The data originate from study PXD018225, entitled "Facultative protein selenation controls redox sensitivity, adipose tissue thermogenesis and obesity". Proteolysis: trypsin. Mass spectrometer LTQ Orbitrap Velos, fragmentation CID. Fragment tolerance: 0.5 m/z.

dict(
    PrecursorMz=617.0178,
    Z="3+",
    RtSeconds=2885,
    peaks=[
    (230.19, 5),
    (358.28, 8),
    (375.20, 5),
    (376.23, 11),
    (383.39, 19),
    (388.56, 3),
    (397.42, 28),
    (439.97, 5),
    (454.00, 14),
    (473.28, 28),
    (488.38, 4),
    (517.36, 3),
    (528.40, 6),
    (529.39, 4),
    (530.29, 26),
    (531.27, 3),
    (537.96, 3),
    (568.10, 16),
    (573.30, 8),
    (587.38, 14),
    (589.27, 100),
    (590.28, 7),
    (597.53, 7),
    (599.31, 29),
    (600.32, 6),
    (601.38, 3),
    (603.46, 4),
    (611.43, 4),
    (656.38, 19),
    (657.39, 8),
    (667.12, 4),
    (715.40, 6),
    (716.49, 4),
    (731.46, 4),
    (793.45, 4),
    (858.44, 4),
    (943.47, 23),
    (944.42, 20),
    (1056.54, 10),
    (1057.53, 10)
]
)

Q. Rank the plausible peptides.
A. {"(tmt)-GLQQHLC(nem)VVQLTR": 0.99}

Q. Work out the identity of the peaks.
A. 358.28 = y6(2+), 397.42 = b5(2+), 454.00 = b6(2+), 517.36 = y4, 528.40 = b3, 568.10 = b7(2+), 589.27 = y9-NH3(2+), 597.53 = y9(2+), 599.31 = y5-NH3, 600.32 = y5-NH3 isotope, 656.38 = b4, 657.39 = b4 isotope, 667.12 = b9(2+), 715.40 = y6, 793.45 = b5, 943.47 = y7, 1056.54 = y8

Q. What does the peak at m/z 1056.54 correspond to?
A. The peak at m/z 1056.54 is the ion y8, which here means the last 8 residues (LCVVQLTR), charge 1+.

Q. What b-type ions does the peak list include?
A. b3, b4, b5, b6, b7 and b9.

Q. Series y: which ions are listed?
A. y4, y6, y7, y8 and y9.